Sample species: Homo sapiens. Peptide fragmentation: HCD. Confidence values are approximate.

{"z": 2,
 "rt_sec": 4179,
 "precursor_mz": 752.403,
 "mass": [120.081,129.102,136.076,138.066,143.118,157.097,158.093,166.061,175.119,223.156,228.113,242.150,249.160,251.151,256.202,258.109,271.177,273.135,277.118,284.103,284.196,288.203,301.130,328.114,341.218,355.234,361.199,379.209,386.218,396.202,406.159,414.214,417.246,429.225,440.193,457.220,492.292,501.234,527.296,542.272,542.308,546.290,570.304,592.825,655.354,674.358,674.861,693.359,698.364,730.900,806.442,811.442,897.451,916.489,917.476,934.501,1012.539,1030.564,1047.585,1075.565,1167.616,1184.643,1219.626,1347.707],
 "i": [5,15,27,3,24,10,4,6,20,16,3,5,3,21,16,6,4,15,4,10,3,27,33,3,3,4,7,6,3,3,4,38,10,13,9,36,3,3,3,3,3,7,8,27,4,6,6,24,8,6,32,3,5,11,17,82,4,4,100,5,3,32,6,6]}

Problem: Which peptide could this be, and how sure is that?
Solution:
1) [Carbamyl]-IYHLQLFEELR 99%

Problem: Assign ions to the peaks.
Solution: 120.081 = Imm-F, 129.102 = a1, 136.076 = Imm-Y, 157.097 = b1, 158.093 = y1-NH3, 175.119 = y1, 223.156 = int. HL-CO, 242.150 = int. LQ, 251.151 = int. HL, 271.177 = y2-NH3, 273.135 = int. YH-CO, 277.118 = int. FE, 288.203 = y2, 301.130 = int. YH, 355.234 = int. LQL, 379.209 = int. HLQ, 406.159 = int. FEE, 414.214 = int. YHL, 417.246 = y3, 429.225 = a3, 457.220 = b3, 492.292 = int. HLQL, 542.272 = int. YHLQ, 542.308 = a4, 546.290 = y4, 570.304 = b4, 592.825 = y9++, 674.358 = y10++, 674.861 = y10++ isotope, 693.359 = y5, 698.364 = b5, 806.442 = y6, 811.442 = b6, 916.489 = y7-H2O, 917.476 = y7-NH3, 934.501 = y7, 1030.564 = y8-NH3, 1047.585 = y8, 1167.616 = y9-NH3, 1184.643 = y9, 1347.707 = y10